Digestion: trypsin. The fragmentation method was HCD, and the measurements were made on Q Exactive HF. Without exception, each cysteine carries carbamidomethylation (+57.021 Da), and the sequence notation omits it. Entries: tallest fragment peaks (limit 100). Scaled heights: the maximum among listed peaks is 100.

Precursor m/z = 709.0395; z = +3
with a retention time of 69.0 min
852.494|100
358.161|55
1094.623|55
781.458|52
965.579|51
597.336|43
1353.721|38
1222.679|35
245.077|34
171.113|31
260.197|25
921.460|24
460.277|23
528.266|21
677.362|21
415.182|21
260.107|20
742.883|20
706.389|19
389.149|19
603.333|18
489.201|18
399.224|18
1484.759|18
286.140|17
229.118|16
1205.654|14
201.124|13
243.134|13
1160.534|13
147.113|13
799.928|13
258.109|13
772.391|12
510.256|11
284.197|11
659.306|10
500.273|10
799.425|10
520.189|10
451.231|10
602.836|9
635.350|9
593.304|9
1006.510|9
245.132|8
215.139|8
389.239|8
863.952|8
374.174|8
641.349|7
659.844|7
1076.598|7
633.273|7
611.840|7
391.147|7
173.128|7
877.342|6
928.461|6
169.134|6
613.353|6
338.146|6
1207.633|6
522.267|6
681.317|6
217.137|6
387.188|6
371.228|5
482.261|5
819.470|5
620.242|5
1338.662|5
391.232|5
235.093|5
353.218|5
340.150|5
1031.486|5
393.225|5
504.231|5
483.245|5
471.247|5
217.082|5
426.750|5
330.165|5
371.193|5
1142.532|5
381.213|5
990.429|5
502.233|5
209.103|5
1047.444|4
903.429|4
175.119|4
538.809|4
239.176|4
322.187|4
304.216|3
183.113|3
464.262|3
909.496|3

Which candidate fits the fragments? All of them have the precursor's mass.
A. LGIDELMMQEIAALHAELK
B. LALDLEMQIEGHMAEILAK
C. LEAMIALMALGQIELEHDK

A, i.e. LGIDELMMQEIAALHAELK.

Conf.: almost certain, 99%
Assignments:
y1 147.113
b2 171.113
internal ID-CO 201.124
internal HA 209.103
internal EL-CO 215.139
internal DE-CO 217.082
internal LM-CO 217.137
internal ID 229.118
internal EL 243.134
internal DE 245.077
internal LM 245.132
internal QE 258.109
internal MQ 260.107
y2 260.197
b3 284.197
internal GID 286.140
internal ALH 322.187
internal HAE 338.146
internal IDE-H2O 340.150
internal IDE 358.161
internal QEI 371.193
y3-H2O 371.228
internal ELM 374.174
b4-H2O 381.213
internal MQE 389.149
y3 389.239
internal MMQ 391.147
y7²⁺ 391.232
internal AALH 393.225
b4 399.224
internal GIDE 415.182
y8²⁺ 426.750
internal LHAE 451.231
y4 460.277
internal IDEL 471.247
internal DELM 489.201
a5 500.273
internal MQEI 502.233
internal LMMQ 504.231
b5-H2O 510.256
internal MMQE 520.189
b5 528.266
y10-H2O²⁺ 538.809
y5 597.336
y11-H2O²⁺ 602.836
y11-NH3²⁺ 603.333
y11²⁺ 611.840
a6 613.353
b6 641.349
y12²⁺ 677.362
y13²⁺ 742.883
b7 772.391
y7 781.458
y14²⁺ 799.425
y14²⁺ isotope 799.928
y8 852.494
y15²⁺ 863.952
b8 903.429
y16²⁺ 921.460
y9 965.579
y18²⁺ 1006.510
b9 1031.486
y10 1094.623
b10-H2O 1142.532
b10 1160.534
y11-NH3 1205.654
y11 1222.679
y12 1353.721
y13 1484.759